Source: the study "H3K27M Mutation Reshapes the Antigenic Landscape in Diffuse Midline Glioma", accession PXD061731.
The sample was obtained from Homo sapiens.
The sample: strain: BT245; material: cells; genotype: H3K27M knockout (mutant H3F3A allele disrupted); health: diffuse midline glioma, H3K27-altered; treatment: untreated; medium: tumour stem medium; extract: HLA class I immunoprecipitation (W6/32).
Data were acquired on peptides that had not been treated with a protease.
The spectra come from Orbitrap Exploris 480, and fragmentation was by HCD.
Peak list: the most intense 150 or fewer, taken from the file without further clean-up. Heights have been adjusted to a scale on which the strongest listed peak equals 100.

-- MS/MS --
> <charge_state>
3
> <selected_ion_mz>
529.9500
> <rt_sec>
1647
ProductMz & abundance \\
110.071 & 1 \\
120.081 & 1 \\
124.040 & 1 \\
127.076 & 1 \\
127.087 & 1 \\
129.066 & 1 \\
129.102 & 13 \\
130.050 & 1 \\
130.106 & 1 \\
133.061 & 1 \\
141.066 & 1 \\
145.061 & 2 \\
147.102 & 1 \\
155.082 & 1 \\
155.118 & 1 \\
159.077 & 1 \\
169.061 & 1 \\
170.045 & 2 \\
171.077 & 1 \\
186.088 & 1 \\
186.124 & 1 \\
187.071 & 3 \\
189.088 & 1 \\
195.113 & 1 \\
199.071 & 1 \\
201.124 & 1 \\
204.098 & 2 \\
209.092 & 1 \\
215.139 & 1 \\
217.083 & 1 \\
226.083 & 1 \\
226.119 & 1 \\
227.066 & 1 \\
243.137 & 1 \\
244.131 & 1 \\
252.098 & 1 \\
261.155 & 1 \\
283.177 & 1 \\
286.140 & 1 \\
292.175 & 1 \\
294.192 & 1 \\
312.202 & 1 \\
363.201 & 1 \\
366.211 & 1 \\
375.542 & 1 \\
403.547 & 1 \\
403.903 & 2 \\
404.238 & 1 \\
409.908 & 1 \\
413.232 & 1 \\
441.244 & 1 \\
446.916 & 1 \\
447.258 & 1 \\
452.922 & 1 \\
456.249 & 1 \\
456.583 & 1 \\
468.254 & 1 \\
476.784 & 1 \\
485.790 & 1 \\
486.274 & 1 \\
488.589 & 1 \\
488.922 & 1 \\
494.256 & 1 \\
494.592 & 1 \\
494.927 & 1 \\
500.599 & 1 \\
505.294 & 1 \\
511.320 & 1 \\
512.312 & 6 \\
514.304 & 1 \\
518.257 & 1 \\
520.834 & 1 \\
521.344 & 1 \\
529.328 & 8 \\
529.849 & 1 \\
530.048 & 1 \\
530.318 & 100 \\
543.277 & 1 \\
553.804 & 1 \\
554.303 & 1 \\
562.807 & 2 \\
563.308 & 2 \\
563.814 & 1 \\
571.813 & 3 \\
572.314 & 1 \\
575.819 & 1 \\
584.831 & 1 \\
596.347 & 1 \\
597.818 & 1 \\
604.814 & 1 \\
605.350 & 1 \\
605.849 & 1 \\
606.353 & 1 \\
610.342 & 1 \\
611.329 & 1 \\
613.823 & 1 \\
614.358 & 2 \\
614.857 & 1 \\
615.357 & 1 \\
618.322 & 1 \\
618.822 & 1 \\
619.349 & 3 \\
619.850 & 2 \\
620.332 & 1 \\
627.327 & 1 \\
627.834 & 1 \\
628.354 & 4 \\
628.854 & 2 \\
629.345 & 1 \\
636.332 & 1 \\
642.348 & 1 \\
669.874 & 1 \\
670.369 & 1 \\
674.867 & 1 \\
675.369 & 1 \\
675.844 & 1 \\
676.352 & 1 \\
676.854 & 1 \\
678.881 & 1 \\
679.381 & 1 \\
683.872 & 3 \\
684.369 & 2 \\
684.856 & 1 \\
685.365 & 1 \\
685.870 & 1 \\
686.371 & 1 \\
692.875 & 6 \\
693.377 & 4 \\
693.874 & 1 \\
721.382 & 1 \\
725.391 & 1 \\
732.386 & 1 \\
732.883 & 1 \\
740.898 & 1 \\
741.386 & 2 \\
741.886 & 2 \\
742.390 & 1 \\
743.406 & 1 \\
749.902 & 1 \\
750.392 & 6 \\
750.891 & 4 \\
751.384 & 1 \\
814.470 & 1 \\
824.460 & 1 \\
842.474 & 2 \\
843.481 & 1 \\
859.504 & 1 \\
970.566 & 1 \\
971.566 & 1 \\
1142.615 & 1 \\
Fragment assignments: 204.098 -> y2, 217.083 -> b2, 486.274 -> b4, 614.358 -> b5, 743.406 -> b6, 842.474 -> b7, 970.566 -> b8, 485.790 -> b8(2+), 514.304 -> b9(2+), 1142.615 -> b10, 571.813 -> b10(2+), 628.354 -> b11(2+), 692.875 -> b12(2+), 749.902 -> b13(2+), 186.088 -> y2-18, 187.071 -> y2-17, 543.277 -> y10-17(2+), 721.382 -> y13-17(2+), 199.071 -> b2-18, 468.254 -> b4-18, 596.347 -> b5-18, 725.391 -> b6-18, 363.201 -> b6-18(2+), 824.460 -> b7-18, 413.232 -> b7-17(2+), 476.784 -> b8-18(2+), 505.294 -> b9-18(2+), 562.807 -> b10-18(2+), 619.349 -> b11-18(2+), 683.872 -> b12-18(2+), 740.898 -> b13-18(2+), 741.386 -> b13-17(2+), 189.088 -> a2, 286.140 -> int. GDL, 563.308 -> b10-18(2+) iso1, 563.814 -> b10-18(2+) iso2, 572.314 -> b10(2+) iso1, 615.357 -> b5 iso1, 619.850 -> b11-18(2+) iso1, 628.854 -> b11(2+) iso1, 684.369 -> b12-18(2+) iso1, 693.377 -> b12(2+) iso1, 693.874 -> b12(2+) iso2, 741.886 -> b13-17(2+) iso1, 742.390 -> b13-17(2+) iso2, 843.481 -> b7 iso1, 971.566 -> b8 iso1
Proposed peptide: ESIRKEVKGDLENA, probability 0.99
Modifications: none
Precursor mass error: +1.1 ppm
Share of listed intensity explained: 24%
Backbone bonds with an ion: 11 of 13
Neutral mass: 1586.828 Da
Order not shown by the fragments: E1-S2, I3-R4